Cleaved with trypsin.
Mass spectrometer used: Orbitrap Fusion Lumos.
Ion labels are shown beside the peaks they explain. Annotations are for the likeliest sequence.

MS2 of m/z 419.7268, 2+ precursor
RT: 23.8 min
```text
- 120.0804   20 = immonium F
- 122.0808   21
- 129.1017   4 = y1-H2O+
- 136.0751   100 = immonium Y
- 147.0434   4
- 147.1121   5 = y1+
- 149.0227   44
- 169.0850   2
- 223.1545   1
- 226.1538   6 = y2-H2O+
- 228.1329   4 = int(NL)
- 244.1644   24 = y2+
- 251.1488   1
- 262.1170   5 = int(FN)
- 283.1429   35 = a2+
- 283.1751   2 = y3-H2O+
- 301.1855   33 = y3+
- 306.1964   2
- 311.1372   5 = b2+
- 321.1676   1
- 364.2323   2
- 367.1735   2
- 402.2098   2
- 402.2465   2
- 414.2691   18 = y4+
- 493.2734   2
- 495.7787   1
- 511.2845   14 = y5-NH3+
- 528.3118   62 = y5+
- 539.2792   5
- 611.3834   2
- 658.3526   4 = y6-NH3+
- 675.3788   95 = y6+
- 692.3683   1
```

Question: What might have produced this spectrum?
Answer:
#1 YFNLGPK (confidence 99%)